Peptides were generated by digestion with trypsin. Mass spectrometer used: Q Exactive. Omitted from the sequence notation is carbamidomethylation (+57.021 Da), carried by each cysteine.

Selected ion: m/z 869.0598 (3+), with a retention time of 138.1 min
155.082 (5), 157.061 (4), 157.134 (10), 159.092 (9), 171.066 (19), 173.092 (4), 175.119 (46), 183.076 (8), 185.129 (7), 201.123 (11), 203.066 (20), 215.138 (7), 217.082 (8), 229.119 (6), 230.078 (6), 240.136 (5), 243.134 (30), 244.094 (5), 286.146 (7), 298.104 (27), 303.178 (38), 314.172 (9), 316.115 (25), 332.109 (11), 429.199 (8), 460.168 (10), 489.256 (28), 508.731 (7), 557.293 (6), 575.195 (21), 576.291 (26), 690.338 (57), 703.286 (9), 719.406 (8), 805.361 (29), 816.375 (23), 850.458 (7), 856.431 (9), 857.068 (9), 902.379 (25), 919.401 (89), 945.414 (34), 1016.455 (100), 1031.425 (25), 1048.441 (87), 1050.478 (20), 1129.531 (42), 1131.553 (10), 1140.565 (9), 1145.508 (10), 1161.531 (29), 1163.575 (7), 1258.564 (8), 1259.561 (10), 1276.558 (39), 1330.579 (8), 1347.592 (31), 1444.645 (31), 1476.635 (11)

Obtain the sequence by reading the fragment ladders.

The precursor's neutral mass is 2604.158 Da, given m/z 869.0598 and charge 3+.

Reading from the C-terminal end, the y series starts at water plus a proton (19.018):
y1 175.119: +156.101 = R
y2 303.178: +128.059 = Q
y3 489.256: +186.078 = W
y4 576.291: +87.035 = S
y5 690.338: +114.047 = N
y6 805.361: +115.023 = D
y7 919.401: +114.040 = N
y8 1048.441: +129.040 = E
y9 1161.531: +113.090 = L/I
y10 1276.558: +115.027 = D
y11 1347.592: +71.034 = A
y12 1476.635: +129.043 = E
Last y -> MH+ (whole peptide): 1128.53 = a gap, not read here

b ions read from the N-terminal end; the starting point is a proton (1.007):
b2 203.066: +202.059 = tentatively A + M, or D + S, order unknown
b3 332.109: +129.043 = E
b4 460.168: +128.059 = Q
b5 575.195: +115.027 = D
b6 703.286: +128.091 = K
b7 816.375: +113.089 = L/I
b8 945.414: +129.039 = E
b9 1016.455: +71.041 = A
b10 1129.531: +113.076 = L/I
b? 1444.645: +315.114 = tentatively E + W, order unknown

These steps get as far as [202.059]EQDKLEALEADLENDNSWQR, leaving the gaps open. Each L may be isoleucine.

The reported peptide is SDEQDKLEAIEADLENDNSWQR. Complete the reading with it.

202.059: SD, 202.059 by calculation
Calculated mass 2604.158 Da; observed 2604.158 Da.

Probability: 99%
Fragment annotation: 1016.46 (b9) | 919.40 (y7) | 1048.44 (y8) | 690.34 (y5) | 175.12 (y1) | 1129.53 (b10) | 1276.56 (y10) | 303.18 (y2) | 945.41 (b8) | 1347.59 (y11) | 1444.65 (b13) | 243.13 (internal-LE) | 805.36 (y6) | 1161.53 (y9) | 489.26 (y3) | 298.10 (internal-EAD-18) | 576.29 (y4) | 316.12 (internal-EAD) | 902.38 (y7-17) | 1031.43 (y8-17) | 816.38 (b7) | 575.20 (b5) | 203.07 (b2) | 201.12 (internal-DL-28) | 332.11 (b3) | 1476.64 (y12) | 157.13 (internal-AI-28) | 1259.56 (y21^2) | 460.17 (b4) | 314.17 (internal-LEA) | 703.29 (b6) | 159.09 (imm W) | 429.20 (internal-IEAD) | 1330.58 (y11-17) | 508.73 (b9^2) | 215.14 (internal-LE-28) | 185.13 (internal-AI) | 230.08 (internal-ND) | 229.12 (internal-DL) | 244.09 (internal-QD)